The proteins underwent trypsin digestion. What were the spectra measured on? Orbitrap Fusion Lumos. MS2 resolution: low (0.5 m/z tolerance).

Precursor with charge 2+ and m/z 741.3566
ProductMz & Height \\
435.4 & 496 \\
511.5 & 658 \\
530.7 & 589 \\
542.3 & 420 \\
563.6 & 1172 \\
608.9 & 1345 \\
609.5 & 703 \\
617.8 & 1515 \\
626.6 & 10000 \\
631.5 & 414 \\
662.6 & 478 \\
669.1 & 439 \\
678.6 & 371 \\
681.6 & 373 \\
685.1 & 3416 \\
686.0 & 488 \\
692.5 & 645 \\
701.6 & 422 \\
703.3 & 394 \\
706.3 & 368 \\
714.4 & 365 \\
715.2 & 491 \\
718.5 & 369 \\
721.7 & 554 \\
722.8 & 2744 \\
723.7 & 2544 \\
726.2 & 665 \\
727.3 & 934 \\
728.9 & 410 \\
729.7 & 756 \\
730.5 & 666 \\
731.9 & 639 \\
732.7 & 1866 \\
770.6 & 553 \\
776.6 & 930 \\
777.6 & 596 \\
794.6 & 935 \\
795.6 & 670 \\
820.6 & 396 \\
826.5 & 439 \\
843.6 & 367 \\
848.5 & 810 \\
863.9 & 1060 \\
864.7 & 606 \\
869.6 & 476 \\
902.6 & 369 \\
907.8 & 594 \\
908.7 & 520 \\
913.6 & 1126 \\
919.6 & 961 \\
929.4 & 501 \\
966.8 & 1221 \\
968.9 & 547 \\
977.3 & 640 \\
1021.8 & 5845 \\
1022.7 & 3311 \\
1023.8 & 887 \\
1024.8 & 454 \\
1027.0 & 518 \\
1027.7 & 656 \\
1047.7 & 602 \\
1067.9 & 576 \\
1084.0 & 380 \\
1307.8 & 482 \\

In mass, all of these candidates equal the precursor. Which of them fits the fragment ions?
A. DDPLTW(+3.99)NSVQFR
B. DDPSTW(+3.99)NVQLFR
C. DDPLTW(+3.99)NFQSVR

B. Ion matches (b and y): 4 for A, 12 for B and 4 for C.

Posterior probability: 90%
Ion assignments:
435.4  y3
563.6  y4
662.6  y5
776.6  y6
966.8  y7
626.6  y10++
706.3  b6
820.6  b7
919.6  b8
1047.7  b9
1307.8  b11
617.8  y10-H2O++
902.6  b8-NH3
732.7  p-H2O++
777.6  y6 13C